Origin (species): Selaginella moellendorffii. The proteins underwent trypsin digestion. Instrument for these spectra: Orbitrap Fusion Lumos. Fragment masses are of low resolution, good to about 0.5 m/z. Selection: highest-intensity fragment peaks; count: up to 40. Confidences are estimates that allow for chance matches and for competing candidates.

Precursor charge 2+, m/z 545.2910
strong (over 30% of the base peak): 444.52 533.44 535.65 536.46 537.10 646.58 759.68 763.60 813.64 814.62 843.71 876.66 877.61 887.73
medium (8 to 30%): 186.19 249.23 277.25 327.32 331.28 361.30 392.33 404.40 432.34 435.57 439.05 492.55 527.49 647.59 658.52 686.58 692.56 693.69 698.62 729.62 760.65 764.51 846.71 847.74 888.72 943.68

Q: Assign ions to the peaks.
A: [(361.30, "y3"), (432.34, "y4"), (692.56, "y6"), (763.60, "y7"), (876.66, "y8"), (439.05, "y8++"), (327.32, "b3"), (658.52, "b6"), (729.62, "b7"), (186.19, "a2"), (527.49, "b5-H2O or y5-H2O"), (693.69, "y6 iso1"), (764.51, "y7 iso1"), (877.61, "y8 iso1")]

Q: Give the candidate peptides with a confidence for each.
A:
  NVLAM[Oxidation]IAADR: almost certain, 98%